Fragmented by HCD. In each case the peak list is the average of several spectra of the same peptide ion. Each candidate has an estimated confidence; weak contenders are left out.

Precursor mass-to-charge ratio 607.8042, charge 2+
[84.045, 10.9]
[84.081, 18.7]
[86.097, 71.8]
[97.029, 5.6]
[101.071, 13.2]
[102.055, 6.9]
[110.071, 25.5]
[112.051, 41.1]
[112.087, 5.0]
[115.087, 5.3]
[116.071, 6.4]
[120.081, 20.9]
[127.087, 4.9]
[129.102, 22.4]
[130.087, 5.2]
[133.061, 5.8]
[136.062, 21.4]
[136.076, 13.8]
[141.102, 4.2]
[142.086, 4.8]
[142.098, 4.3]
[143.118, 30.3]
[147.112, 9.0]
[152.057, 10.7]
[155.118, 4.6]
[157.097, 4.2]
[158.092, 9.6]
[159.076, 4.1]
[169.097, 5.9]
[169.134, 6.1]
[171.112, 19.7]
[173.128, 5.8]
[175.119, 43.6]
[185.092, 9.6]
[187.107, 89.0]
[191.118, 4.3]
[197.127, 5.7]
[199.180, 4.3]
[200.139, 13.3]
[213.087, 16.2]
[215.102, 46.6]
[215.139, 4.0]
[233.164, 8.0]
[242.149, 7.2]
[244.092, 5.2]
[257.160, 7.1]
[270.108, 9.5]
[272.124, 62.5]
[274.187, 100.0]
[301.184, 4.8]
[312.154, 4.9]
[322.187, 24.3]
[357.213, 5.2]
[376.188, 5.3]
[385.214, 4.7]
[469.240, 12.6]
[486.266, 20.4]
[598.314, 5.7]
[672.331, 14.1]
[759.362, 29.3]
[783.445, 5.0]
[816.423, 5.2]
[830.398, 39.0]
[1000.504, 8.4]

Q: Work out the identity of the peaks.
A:
175.119	y1 +R
274.187	y2 +V
486.266	y4 +PD
672.331	y6 +GE
759.362	y7 +S
830.398	y8 +A
1000.504	y10 +GL
215.102	b2 +DV
272.124	b3 +G
158.092	y1-NH3
257.160	y2-NH3
469.240	y4-NH3
187.107	a2
129.102	int. VG-CO
143.118	int. GL-CO
157.097	int. VG
159.076	int. AS
171.112	int. GL
185.092	int. PD-CO
213.087	int. PD
242.149	int. GLA
312.154	int. PDV
84.045	immonium E-H2O
86.097	immonium L/I
102.055	immonium E
112.087	immonium R-NH3

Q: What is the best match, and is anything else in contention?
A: DVGLASGEPDVR
Confidence in the match: 99%
Other contenders: none

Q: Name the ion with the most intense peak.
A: m/z: 274.187 | Ion: y2 | Description: the last 2 residues (VR), charge 1+

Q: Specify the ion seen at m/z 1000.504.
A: The peak at m/z 1000.504 is the ion y10, which here means the last 10 residues (GLASGEPDVR), charge 1+.

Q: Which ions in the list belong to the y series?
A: y1, y2, y4, y6, y7, y8 and y10.

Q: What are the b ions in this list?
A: b2 and b3.